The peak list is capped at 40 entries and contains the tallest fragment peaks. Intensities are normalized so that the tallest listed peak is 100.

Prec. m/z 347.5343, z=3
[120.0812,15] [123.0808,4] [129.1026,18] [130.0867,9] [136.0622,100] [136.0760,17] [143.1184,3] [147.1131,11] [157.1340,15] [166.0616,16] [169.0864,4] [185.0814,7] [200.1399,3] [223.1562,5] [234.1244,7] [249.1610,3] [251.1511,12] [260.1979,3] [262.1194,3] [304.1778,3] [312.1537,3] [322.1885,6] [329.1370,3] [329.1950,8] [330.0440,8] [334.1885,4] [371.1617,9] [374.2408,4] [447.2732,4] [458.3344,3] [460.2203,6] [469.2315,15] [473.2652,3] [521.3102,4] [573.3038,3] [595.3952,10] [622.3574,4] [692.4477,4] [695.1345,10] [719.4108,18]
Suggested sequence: AIHPTFNLK (confident, 99%)
Modified residues: none
Formula: C49H77N13O12
Calculated monoisotopic mass: 1039.5815 Da
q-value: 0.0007
Taxon: Homo sapiens
Interpreted peaks: 719.4108 y(6) | 129.1026 y(1)-H2O | 157.1340 a(2) | 120.0812 immonium F | 147.1131 y(1) | 130.0867 y(1)-NH3 | 460.2203 int. PTFN | 322.1885 b(3) | 374.2408 y(3) | 622.3574 y(5) | 521.3102 y(4) | 573.3038 int. PTFNL | 260.1979 y(2) | 304.1778 b(3)-H2O

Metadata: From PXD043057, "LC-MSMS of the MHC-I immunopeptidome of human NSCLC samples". This sample is of Homo sapiens origin. Sample details: material: lung tumor tissue; clinical group: non-small cell lung carcinoma; extract: MHC class I immunoprecipitation (W6/32), eluted peptides. These peptides were analyzed without prior protease digestion. Acquired on orbitrap.